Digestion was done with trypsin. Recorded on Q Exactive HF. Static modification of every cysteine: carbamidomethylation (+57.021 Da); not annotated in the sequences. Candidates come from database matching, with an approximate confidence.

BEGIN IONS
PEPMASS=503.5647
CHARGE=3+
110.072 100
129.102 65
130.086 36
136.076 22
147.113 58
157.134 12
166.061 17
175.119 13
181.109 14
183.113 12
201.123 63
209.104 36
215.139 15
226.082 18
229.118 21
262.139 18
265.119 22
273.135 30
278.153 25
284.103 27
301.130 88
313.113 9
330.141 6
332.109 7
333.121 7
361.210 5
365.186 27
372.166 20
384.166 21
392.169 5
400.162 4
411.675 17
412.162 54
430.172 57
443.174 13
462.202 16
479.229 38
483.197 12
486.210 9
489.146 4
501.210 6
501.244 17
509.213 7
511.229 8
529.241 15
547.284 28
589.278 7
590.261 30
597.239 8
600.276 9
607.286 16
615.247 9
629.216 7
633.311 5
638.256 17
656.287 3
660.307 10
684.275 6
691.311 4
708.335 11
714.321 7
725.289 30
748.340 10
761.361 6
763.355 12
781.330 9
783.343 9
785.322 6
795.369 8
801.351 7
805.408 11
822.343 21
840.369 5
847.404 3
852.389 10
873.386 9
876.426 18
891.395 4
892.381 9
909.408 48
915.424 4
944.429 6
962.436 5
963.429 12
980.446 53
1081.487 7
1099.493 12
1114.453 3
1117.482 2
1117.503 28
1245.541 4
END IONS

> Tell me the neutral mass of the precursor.
Mass (neutral) 1507.672 Da, computed as (m/z − 1.00728) × 3.

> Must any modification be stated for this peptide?
The answer is no.

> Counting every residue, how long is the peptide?
Peptide length = 14 residues.

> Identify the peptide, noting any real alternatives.
VEYHAGGSTQNSMK (prob. 99%)

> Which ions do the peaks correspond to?
110.072 [H immonium] | 129.102 [y1-18] | 130.086 [y1-17] | 136.076 [Y immonium] | 147.113 [y1] | 181.109 [internal HA-28] | 201.123 [a2] | 209.104 [internal HA] | 229.118 [b2] | 273.135 [internal YH-28] | 278.153 [y2] | 301.130 [internal YH] | 330.141 [internal QNS] | 333.121 [internal NSM] | 365.186 [y3] | 372.166 [internal YHA] | 412.162 [internal EYH-18] | 430.172 [internal EYH] | 462.202 [y4-17] | 479.229 [y4] | 501.210 [internal EYHA] | 501.244 [a4] | 511.229 [b4-18] | 529.241 [b4] | 589.278 [y5-18] | 590.261 [y5-17] | 600.276 [b5] | 607.286 [y5] | 691.311 [y6-17] | 708.335 [y6] | 714.321 [b7] | 783.343 [b8-18] | 795.369 [y7] | 801.351 [b8] | 852.389 [y8] | 891.395 [y9-18] | 892.381 [y9-17] | 909.408 [y9] | 962.436 [y10-18] | 980.446 [y10] | 1099.493 [y11-18] | 1117.503 [y11]

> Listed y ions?
y1, y2, y3, y4, y5, y6, y7, y8, y9, y10 and y11.

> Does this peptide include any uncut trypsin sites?
None.